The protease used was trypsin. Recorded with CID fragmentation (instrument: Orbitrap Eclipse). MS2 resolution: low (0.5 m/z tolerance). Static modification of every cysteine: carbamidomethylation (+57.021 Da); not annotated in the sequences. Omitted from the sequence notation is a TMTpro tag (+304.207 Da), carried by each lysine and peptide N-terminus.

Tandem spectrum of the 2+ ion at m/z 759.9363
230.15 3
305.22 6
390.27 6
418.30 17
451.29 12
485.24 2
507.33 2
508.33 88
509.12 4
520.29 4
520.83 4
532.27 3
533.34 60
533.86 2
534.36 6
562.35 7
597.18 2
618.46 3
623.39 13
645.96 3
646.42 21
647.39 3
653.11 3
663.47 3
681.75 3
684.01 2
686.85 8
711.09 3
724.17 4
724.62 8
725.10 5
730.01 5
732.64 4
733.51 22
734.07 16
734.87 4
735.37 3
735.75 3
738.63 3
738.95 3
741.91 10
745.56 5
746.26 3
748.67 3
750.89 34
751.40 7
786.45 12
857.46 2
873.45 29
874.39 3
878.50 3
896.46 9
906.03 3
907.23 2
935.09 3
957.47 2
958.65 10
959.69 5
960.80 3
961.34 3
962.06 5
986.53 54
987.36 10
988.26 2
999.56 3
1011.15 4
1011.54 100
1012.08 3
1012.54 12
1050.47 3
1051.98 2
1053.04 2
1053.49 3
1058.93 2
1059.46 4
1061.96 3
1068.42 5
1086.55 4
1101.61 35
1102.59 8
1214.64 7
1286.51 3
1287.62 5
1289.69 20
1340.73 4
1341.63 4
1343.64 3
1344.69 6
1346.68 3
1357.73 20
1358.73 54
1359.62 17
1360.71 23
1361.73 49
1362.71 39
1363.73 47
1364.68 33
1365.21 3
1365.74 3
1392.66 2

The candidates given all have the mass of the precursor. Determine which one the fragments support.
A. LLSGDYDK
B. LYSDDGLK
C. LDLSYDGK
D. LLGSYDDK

C, which is LDLSYDGK. Matches among the b and y ions: 6 for A, 4 for B, 14 for C and 6 for D.

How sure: 0.99
Ion assignments:
451.29: y1
508.33: y2
623.39: y3
786.45: y4
873.45: y5
986.53: y6
1101.61: y7
418.30: b1
533.34: b2
646.42: b3
733.51: b4
896.46: b5
1011.54: b6
878.50: b5-18
1050.47: b7-18
390.27: a1
618.46: a3
750.89: precursor-18(2+)
647.39: b3 iso1
874.39: y5 iso1
987.36: y6 iso1
1102.59: y7 iso1